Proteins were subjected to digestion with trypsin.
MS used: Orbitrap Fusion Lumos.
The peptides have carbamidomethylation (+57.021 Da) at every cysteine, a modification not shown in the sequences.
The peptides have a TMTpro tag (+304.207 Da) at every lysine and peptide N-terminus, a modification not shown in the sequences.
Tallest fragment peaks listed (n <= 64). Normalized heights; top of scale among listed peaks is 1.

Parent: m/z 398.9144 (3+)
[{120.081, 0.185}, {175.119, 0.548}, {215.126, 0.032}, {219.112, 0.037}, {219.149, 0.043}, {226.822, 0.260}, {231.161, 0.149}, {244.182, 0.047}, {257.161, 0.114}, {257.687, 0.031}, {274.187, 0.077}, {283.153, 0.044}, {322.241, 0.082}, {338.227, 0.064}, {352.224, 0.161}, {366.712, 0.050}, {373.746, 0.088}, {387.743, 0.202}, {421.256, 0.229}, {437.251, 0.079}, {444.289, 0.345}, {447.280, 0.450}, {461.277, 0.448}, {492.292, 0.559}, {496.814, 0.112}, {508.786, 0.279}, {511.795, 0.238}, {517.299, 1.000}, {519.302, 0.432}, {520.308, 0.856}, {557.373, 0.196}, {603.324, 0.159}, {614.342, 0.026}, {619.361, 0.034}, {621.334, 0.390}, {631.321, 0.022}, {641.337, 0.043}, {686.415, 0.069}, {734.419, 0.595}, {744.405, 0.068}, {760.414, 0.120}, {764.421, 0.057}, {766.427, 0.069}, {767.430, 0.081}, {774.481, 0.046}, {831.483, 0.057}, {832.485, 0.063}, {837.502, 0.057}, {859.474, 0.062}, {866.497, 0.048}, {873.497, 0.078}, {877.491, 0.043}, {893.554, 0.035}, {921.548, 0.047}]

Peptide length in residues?
Peptide length = 7 residues.

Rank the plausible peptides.
RLEAFVR
Estimated probability: 0.99
Other possibilities: n/a

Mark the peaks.
734.42 y6; 492.29 y4; 175.12 y1; 461.28 b5^2; 621.33 y5; 421.26 y3; 387.74 b4^2; 557.37 b2-NH3; 120.08 imm F; 352.22 b3^2; 603.32 y5-H2O; 231.16 b1^2; 257.16 y2-NH3; 274.19 y2; 686.42 b3-NH3; 921.55 b5; 774.48 b4; 219.11 internal AF; 893.55 a5

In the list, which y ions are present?
y1, y2, y3, y4, y5 and y6.

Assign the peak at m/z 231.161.
m/z 231.161 is identified as b1^2, representing the first residue (R), charge 2+.